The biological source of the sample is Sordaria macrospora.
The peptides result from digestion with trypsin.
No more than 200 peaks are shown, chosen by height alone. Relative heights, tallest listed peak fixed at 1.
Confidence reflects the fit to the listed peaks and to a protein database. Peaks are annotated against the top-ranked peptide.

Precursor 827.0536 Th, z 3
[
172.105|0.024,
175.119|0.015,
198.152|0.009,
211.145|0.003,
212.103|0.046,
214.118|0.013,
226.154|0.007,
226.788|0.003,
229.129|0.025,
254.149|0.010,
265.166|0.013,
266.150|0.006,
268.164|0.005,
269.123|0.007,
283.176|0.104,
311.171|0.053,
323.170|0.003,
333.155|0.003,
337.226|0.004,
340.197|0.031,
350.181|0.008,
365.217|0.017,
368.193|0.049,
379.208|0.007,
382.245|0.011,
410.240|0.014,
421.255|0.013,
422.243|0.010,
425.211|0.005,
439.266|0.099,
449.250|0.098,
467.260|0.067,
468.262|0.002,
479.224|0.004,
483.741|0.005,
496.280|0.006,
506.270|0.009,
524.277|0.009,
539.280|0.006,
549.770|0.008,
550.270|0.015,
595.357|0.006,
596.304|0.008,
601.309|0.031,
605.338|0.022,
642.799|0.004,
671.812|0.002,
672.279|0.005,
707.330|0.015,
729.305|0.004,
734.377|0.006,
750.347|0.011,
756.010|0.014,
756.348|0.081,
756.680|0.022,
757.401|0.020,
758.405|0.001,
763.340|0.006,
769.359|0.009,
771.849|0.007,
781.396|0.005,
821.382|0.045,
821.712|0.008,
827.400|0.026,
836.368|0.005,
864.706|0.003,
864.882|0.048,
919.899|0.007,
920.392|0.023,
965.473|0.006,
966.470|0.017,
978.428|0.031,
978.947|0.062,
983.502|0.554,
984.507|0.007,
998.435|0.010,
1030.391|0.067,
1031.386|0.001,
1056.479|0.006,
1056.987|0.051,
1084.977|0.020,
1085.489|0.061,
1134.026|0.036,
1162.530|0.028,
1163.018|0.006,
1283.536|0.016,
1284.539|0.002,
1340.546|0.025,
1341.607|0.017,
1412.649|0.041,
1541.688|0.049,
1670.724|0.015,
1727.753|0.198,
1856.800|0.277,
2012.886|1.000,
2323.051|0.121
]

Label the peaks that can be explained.
  175.12 y_1
  212.10 internal-GPG
  214.12 b_3
  229.13 y_2-NH3
  254.15 internal-VGP
  283.18 a_4
  311.17 b_4
  340.20 a_5
  350.18 b_5-H2O
  368.19 b_5
  379.21 y_8++
  410.24 internal-PGVGV
  439.27 a_6
  449.25 b_6-H2O
  467.26 b_6
  468.26 b_6 iso1
  483.74 y_10-NH3++
  506.27 b_7-H2O
  524.28 b_7
  539.28 internal-PGVGVE
  549.77 y_11++
  601.31 y_7
  605.34 b_8-H2O
  642.80 y_13++
  734.38 b_9-H2O
  756.01 y_24+++
  757.40 y_8
  758.41 y_8 iso1
  821.38 prec-NH3+++
  821.71 prec-NH3+++ iso1
  919.90 y_19-H2O++
  920.39 y_19-NH3++
  966.47 y_10-NH3
  978.43 y_20++
  983.50 y_10
  984.51 y_10 iso1
  998.44 y_21-NH3++
  1056.48 y_22++
  1084.98 y_23++
  1341.61 y_14
  1412.65 y_15
  1541.69 y_16
  1670.72 y_17
  1727.75 y_18
  1856.80 y_19
  2012.89 y_21
  2323.05 y_25

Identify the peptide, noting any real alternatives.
{"GVGPGVGVEGEEAGGEDPERPGSGGAR": "99%"}